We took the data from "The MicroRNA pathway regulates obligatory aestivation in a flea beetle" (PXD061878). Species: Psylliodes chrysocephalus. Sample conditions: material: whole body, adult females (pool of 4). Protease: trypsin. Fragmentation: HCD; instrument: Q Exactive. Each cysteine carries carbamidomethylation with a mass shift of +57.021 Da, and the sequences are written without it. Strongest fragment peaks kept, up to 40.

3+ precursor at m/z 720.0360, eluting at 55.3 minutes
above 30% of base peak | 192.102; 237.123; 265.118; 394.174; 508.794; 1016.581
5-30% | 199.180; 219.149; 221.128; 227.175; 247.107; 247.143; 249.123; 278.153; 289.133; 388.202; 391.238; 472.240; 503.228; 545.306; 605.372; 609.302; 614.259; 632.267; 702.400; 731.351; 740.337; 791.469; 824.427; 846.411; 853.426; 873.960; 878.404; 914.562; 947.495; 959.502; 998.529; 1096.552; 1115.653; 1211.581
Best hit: YTFVEDCKVPQSVTILMK
Confidence: near certain, 99%
Alternatives: none in contention
Elemental formula: C97H156N22O29S2 | Calculated mass: 2157.0850 Da | Precursor error: +0.5 ppm | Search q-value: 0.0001 | Protein: Chaperonin (PSYICH_LOCUS12621, A0A9P0D070) | Neutral mass: 2157.086 Da
Annotated peaks: 199.180 [int. IL-CO], 219.149 [int. FV-CO], 221.128 [int. TF-CO], 227.175 [int. IL], 237.123 [a2], 247.107 [b2-H2O], 247.143 [int. FV], 249.123 [int. TF], 265.118 [b2], 278.153 [y2], 289.133 [int. CK], 388.202 [int. CKV], 391.238 [y3], 394.174 [b3-H2O], 503.228 [int. DCKV], 508.794 [y9++], 605.372 [y5], 791.469 [y7], 824.427 [y14++], 873.960 [y15++], 947.495 [y16++], 1016.581 [y9], 1115.653 [y10]